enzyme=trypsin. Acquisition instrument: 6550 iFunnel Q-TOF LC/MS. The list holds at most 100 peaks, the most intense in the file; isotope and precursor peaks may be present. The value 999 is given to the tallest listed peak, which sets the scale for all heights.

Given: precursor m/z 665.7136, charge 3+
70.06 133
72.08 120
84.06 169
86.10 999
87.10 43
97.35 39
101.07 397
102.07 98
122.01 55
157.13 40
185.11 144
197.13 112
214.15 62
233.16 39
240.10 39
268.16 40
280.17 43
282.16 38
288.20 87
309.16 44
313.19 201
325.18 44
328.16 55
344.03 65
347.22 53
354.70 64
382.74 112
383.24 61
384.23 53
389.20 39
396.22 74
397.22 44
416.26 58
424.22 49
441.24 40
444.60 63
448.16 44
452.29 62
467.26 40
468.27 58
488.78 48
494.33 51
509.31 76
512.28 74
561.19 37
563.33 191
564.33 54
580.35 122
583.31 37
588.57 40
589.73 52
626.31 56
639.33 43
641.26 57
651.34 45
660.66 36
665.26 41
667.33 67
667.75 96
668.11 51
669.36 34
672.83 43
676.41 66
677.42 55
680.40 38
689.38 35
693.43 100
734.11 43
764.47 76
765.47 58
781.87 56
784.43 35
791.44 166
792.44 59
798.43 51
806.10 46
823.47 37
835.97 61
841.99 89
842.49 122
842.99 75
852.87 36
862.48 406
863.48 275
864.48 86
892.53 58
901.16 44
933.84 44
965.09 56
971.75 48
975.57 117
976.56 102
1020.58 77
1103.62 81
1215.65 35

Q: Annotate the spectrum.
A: 288.20 y2+ +LR; 416.26 y3+ +Q; 563.33 y4+ +F; 676.41 y5+ +L; 791.44 y6+ +D; 396.22 y6++; 862.48 y7+ +A; 975.57 y8+ +I; 1103.62 y9+ +Q; 841.99 y15++; 313.19 b3+ +IAQ; 509.31 b5+ +PV; 580.35 b6+ +A; 693.43 b7+ +L; 764.47 b8+ +A; 892.53 b9+ +Q; 1020.58 b10+ +Q; 157.13 a2+; 197.13 PV internal; 268.16 PVA internal; 328.16 AQQ internal; 384.23 ALAQ internal; 441.24 LAQQ internal; 452.29 PVALA internal; 70.06 imm P; 72.08 imm V; 86.10 imm L/I; 101.07 imm Q; 564.33 y4+ M+1; 677.42 y5+ M+1; 765.47 b8+ M+1; 792.44 y6+ M+1; 842.49 y15++ M+1; 842.99 y15++ M+2; 863.48 y7+ M+1; 864.48 y7+ M+2; 976.56 y8+ M+1

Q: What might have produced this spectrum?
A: IAQPVALAQQIADLFQLR (99%)

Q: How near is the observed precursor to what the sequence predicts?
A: The theoretical m/z is 665.7177, which gives an error of -6.2 ppm.

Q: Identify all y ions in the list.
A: y2, y3, y4, y5, y6, y7, y8, y9 and y15.

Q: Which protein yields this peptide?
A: Penicillin-binding protein activator (ICN73_11135, A0A7L9GLJ5), residues 415 to 432; it is shared, with other genes numbering 1.